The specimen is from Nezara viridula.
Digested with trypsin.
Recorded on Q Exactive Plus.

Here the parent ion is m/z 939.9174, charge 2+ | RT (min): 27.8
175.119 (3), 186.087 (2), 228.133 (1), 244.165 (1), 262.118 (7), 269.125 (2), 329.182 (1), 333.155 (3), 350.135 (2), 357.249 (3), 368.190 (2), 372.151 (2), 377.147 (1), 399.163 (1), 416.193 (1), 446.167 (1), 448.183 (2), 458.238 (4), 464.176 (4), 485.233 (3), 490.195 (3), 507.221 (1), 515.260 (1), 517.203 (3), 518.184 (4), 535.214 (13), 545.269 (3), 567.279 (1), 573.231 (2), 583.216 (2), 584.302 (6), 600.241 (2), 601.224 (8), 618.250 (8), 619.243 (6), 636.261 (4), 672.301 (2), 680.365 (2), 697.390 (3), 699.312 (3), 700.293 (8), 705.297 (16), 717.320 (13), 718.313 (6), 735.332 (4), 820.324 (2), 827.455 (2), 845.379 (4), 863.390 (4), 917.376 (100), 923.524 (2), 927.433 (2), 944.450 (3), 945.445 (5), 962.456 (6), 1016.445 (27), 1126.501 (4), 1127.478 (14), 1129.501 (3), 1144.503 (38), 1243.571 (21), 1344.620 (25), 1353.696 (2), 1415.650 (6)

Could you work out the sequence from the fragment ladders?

For precursor m/z 939.9174 and charge 2+: neutral mass 1877.820 Da.

y series read C-terminus first; origin at water plus a proton (19.018):
y1 175.119: +156.101 = R
y ion 458.238: +283.119 = a gap, perhaps P + W
y ion 545.269: +87.031 = S
y ion 705.297: +160.028 = C(+57.02)
y ion 820.324: +115.027 = D
y ion 917.376: +97.052 = P
y ion 1016.445: +99.069 = V
y ion 1144.503: +128.058 = Q
y ion 1243.571: +99.068 = V
y ion 1344.620: +101.049 = T
y ion 1415.650: +71.030 = A
Gap between the last y ion and the whole peptide (MH+): 463.18 = a gap, not read here

From a start of one proton (1.007), the b ions read from the N-terminal end:
b ion 350.135: +349.128 = a gap, perhaps W + Y
b ion 464.176: +114.041 = N
b ion 535.214: +71.038 = A
b ion 636.261: +101.047 = T
b ion 735.332: +99.071 = V
b ion 863.390: +128.058 = Q
b ion 962.456: +99.066 = V

Putting the steps together: <gap 349.128>NATVQVPDC(cam)S<gap 283.119>R. This is not a full sequence.

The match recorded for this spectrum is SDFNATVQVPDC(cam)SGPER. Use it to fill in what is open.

349.128 = SDF (calculated 349.127)
283.119 = GPE (calculated 283.117)
Total: 1877.821 Da calculated, 1877.820 Da from the precursor.

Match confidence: 99%
Fragment matches: 175.119 y1 | 186.087 internal-NA | 228.133 internal-VQ | 262.118 internal-FN | 329.182 internal-TVQ | 333.155 internal-FNA | 350.135 b3 | 377.147 internal-DFN | 446.167 b4-H2O | 448.183 internal-DFNA | 458.238 y4 | 464.176 b4 | 507.221 a5 | 517.203 b5-H2O | 518.184 b5-NH3 | 535.214 b5 | 545.269 y5 | 618.250 b6-H2O | 636.261 b6 | 705.297 y6 | 717.320 b7-H2O | 735.332 b7 | 820.324 y7 | 845.379 b8-H2O | 863.390 b8 | 917.376 y8 | 944.450 b9-H2O | 962.456 b9 | 1016.445 y9 | 1126.501 y10-H2O | 1127.478 y10-NH3 | 1144.503 y10 | 1243.571 y11 | 1344.620 y12 | 1415.650 y13